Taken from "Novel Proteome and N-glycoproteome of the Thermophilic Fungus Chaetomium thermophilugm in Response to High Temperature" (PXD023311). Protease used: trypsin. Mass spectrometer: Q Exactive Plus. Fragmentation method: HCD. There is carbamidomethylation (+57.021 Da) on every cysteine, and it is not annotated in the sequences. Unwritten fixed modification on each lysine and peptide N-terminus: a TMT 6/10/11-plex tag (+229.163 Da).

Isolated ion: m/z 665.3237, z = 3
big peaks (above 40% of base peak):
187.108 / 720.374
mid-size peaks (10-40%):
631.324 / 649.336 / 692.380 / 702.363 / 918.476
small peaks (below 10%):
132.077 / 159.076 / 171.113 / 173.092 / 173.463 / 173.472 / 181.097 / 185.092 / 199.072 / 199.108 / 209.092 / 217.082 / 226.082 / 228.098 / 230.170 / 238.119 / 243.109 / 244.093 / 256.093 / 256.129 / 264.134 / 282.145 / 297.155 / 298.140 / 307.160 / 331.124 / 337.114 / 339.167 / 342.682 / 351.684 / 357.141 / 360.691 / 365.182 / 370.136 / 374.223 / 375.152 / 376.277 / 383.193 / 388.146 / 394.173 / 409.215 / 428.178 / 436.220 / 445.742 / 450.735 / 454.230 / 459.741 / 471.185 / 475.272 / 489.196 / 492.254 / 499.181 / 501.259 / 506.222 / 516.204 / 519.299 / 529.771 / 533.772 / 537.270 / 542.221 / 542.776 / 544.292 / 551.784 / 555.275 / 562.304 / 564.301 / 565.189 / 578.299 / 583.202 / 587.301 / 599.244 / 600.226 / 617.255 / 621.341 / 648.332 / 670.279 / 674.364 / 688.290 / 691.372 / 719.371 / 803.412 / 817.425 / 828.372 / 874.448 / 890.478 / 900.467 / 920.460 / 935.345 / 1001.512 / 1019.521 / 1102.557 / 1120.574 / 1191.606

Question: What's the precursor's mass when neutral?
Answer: 1992.949 Da. Working: subtract the proton mass 1.00728 from the m/z, then multiply by 3.

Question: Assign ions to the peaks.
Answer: 187.108: y2; 374.223: b2; 475.272: b3; 562.304: b4; 649.336: b5; 720.374: b6; 817.425: b7; 918.476: b8; 1019.521: b9; 1120.574: b10; 1191.606: b11; 297.155: y3-H2O; 298.140: y3-NH3; 544.292: b4-H2O; 631.324: b5-H2O; 702.363: b6-H2O; 900.467: b8-H2O; 1001.512: b9-H2O; 1102.557: b10-H2O; 621.341: a5; 692.380: a6; 890.478: a8; 159.076: internal SA; 171.113: internal PT-CO; 173.092: internal TA; 181.097: internal PT-H2O; 199.072: internal SE-H2O; 199.108: internal PT; 217.082: internal SE; 226.082: internal EN-H2O; 238.119: internal SAP-H2O; 243.109: internal NQ; 244.093: internal EN; 256.129: internal SAP; 331.124: internal SEN; 375.152: internal TGSE; 388.146: internal GSEN; 230.170: cleaved tag

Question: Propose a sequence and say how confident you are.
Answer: GSTSSAPTTTATGSENQPA
ID confidence: high, 99%

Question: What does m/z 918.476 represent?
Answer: The peak at m/z 918.476 is assigned to b8, which represents the first 8 residues (GSTSSAPT), charge 1+.

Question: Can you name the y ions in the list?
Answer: y2.

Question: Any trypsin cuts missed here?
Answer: There are none.

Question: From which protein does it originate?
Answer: RNB domain-containing protein (CTHT_0027950, G0S7F4, Chaetomium thermophilum), residues 219 to 237.